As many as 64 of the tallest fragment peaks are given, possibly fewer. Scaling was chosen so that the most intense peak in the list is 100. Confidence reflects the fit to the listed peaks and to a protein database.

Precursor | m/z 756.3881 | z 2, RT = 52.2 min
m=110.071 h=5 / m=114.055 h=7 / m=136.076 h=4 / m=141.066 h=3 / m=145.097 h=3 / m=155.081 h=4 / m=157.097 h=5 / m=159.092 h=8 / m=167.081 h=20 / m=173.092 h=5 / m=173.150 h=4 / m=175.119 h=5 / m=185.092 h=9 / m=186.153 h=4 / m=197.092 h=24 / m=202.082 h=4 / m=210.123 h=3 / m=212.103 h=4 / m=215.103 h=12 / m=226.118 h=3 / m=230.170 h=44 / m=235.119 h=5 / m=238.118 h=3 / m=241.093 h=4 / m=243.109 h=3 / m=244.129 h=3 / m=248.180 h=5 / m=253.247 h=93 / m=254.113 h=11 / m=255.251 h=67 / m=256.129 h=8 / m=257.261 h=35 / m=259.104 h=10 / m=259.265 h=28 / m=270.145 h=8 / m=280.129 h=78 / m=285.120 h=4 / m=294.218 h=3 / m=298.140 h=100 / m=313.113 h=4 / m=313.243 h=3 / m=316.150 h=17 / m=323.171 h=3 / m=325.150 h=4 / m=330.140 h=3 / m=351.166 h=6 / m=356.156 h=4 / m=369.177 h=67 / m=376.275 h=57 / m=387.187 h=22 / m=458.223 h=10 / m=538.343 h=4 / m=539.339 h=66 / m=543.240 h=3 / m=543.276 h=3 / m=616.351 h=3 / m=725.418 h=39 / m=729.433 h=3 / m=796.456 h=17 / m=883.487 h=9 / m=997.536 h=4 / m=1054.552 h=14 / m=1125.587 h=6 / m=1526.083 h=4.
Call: [+42.0106]-ATTAAGNSAWYK[+229.1629], secure
Molecular formula: C65[13C]4H103N16[15N]O21
Theoretical neutral mass: 1510.7619 Da
Precursor mass error: -0.2 ppm
Matched intensity: 56%
Bonds covered: 11 of 11
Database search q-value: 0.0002
Ions assigned: 114.055: b1, 136.076: imm(Y), 145.097: internal-TA-CO, 155.081: internal-TA-H2O, 159.092: imm(W), 173.092: internal-TA, 197.092: b2-H2O, 202.082: internal-NS, 215.103: b2, 226.118: internal-TAA-H2O, 230.170: whole tag, 241.093: internal-GNS-H2O, 243.109: internal-AGN, 244.129: internal-TAA, 259.104: internal-GNS, 298.140: b3-H2O, 316.150: b3, 330.140: internal-AGNS, 369.177: b4-H2O, 376.275: y1, 387.187: b4, 458.223: b5, 539.339: y2, 725.418: y3, 796.456: y4, 883.487: y5, 997.536: y6, 1054.552: y7, 1125.587: y8

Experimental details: Species sampled: Lathyrus oleraceus subsp. oleraceus. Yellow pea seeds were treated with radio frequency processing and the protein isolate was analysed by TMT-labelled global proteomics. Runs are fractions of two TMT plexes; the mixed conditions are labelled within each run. The sample: material: seed protein isolate. Proteins were cut into peptides with trypsin. Instrument | Q Exactive.